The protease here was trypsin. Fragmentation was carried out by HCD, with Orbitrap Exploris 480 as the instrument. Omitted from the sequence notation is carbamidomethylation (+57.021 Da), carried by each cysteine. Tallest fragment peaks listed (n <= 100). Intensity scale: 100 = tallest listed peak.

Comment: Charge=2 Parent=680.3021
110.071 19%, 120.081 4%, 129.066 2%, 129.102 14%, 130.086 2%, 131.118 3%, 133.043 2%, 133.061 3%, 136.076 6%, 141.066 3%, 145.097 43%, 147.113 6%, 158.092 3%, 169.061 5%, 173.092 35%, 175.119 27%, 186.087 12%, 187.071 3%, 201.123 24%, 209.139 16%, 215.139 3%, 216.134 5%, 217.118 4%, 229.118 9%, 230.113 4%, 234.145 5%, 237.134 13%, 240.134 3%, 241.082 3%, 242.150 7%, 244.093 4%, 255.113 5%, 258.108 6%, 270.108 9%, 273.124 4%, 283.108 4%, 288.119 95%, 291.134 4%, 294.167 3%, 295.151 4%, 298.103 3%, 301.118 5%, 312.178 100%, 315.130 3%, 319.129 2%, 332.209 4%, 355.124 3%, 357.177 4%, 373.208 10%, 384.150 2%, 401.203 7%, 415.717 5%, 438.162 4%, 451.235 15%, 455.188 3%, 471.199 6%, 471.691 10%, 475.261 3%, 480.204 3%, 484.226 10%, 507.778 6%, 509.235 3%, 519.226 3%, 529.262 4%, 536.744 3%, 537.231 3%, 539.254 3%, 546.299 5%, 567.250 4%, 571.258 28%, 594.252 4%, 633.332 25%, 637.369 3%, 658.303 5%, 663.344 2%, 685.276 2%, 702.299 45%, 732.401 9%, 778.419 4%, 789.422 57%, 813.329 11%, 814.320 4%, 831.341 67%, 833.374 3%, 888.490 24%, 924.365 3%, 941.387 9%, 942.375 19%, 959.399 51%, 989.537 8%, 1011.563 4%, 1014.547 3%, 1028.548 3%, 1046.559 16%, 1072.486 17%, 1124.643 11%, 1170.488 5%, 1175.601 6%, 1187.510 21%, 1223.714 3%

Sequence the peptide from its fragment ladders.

The precursor at m/z 680.3021, charge 2+, has a neutral mass of 1358.590 Da.

y-ion series, C-terminus onward, starting at 19.018 (water plus a proton):
y1 175.119: +156.101 = R
y2 312.178: +137.059 = H
y4 484.226: +172.048 = a gap, perhaps D + G
y5 571.258: +87.032 = S
y6 702.299: +131.041 = M
y7 831.341: +129.042 = E
y8 959.399: +128.058 = Q
y9 1072.486: +113.087 = L/I
y10 1187.510: +115.024 = D
Delta (MH+ - last y): 172.09 = a gap, perhaps A + T

We read the b series from the N-terminus, starting from a proton (1.007):
b2 173.092: +172.085 = a gap, perhaps A + T
b3 288.119: +115.027 = D
b4 401.203: +113.084 = L/I
b5 529.262: +128.059 = Q
b6 658.303: +129.041 = E

Reading, N- to C-terminus: <gap 172.085>DLQEMS<gap 172.048>HR (unresolved stretches are given as masses). L stands for leucine or isoleucine, which have the same mass.

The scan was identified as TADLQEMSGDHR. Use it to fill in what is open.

- TA: calculated 172.085, observed 172.085
- GD: calculated 172.048, observed 172.048
Its calculated mass is 1358.588 Da, and the precursor gives 1358.590.

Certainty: 0.99
Peaks accounted for: 110.071 is imm(H), 145.097 is a2, 158.092 is y1-NH3, 173.092 is b2, 175.119 is y1, 187.071 is int AD, 201.123 is int DL-CO, 229.118 is int DL, 230.113 is int QE-CO, 242.150 is int LQ, 258.108 is int QE, 270.108 is b3-H2O, 288.119 is b3, 294.167 is y2-H2O, 295.151 is y2-NH3, 312.178 is y2, 357.177 is int DLQ, 373.208 is a4, 401.203 is b4, 471.199 is y8-H2O++, 471.691 is y8-NH3++, 480.204 is y8++, 484.226 is y4, 529.262 is b5, 536.744 is y9++, 571.258 is y5, 658.303 is b6, 685.276 is y6-NH3, 702.299 is y6, 813.329 is y7-H2O, 814.320 is y7-NH3, 831.341 is y7, 941.387 is y8-H2O, 942.375 is y8-NH3, 959.399 is y8, 1072.486 is y9, 1170.488 is y10-NH3, 1187.510 is y10